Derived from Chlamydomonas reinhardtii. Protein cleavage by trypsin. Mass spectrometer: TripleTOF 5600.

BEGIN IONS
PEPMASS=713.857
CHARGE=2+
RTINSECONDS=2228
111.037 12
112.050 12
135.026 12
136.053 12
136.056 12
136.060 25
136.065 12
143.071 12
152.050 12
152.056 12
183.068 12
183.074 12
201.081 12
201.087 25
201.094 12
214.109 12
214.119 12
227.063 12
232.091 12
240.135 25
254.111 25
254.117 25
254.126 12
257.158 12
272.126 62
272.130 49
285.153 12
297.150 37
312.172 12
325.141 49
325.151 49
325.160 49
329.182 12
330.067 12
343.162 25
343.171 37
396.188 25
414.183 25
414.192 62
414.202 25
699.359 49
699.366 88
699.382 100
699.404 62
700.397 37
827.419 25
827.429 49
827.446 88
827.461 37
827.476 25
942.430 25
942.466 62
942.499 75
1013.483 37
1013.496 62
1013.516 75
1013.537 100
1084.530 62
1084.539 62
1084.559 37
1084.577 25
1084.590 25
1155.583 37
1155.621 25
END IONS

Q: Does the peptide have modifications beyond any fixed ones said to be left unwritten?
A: Nope.

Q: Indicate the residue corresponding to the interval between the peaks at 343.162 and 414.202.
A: The spacing comes out at 71.040. That corresponds to alanine (A), residue mass 71.037.

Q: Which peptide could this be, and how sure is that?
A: EAAAAADQPTATGPR - 99%

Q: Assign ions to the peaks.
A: {"y7": 699.382, "y8": 827.429, "y9": 942.466, "y10": 1013.496, "y11": 1084.539, "y12": 1155.583, "b2": 201.087, "b3": 272.126, "b4": 343.162, "b5": 414.202, "y3-NH3": 312.172, "b2-H2O": 183.074, "b3-H2O": 254.111, "b4-H2O": 325.151, "b5-H2O": 396.188, "internal AAA": 214.119}

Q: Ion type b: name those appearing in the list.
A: b2, b3, b4 and b5.

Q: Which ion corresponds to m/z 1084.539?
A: The peak at m/z 1084.539 comes from y11, that is, the last 11 residues (AADQPTATGPR), charge 1+.

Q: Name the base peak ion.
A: mz=699.382; ion=y7; description=the last 7 residues (PTATGPR), charge 1+